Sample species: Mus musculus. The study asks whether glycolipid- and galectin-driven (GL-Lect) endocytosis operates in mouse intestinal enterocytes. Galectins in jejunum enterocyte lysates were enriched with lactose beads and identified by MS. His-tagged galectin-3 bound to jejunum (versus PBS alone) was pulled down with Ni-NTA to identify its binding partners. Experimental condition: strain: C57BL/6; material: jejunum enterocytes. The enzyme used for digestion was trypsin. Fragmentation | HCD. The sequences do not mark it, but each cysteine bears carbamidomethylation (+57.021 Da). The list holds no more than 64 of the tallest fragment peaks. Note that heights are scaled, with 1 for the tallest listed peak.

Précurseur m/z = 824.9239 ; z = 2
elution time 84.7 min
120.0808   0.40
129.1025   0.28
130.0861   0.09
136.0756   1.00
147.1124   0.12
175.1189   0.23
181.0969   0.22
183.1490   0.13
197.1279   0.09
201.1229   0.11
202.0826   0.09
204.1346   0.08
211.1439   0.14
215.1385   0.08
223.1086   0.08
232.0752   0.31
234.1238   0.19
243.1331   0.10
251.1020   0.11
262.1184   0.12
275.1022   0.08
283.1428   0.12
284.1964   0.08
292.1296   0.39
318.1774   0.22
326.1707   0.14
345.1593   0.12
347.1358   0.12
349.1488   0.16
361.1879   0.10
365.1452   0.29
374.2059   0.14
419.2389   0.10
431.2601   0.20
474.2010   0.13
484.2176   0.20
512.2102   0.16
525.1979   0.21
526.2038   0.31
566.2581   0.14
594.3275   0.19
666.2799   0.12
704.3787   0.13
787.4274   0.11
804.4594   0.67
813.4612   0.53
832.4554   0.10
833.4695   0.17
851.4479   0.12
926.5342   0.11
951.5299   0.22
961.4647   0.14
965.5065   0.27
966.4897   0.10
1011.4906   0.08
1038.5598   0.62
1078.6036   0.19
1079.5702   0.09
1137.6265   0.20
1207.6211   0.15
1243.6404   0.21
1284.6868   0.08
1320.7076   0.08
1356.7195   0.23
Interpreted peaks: 147.1124 y1 +K | 204.1346 y2 +G | 318.1774 y3 +N | 431.2601 y4 +L | 594.3275 y5 +Y | 804.4594 y7 +PL | 951.5299 y8 +F | 1038.5598 y9 +S | 1137.6265 y10 +V | 1284.6868 y11 +F | 251.1020 b2 +YS | 365.1452 b3 +N | 512.2102 b4 +F | 129.1025 y1-H2O | 130.0861 y1-NH3 | 787.4274 y7-NH3 | 347.1358 b3-H2O | 223.1086 a2 | 484.2176 a4 | 183.1490 internal PL-CO | 202.0826 internal SN | 211.1439 internal PL | 234.1238 internal NF-CO | 262.1184 internal NF | 349.1488 internal SNF | 361.1879 internal NFV | 374.2059 internal PLY | 120.0808 imm(F) | 136.0756 imm(Y)
Best match: YSNFVSFPLYLNGK [secure, 99%]
Modifications: none; Molecular formula: C80H113N17O21; Share of listed intensity explained: 53%; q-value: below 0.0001; Protein's organism: Mus musculus; Observed mass: 1647.833 Da; Order taken from the database: Y1-S2, P8-L9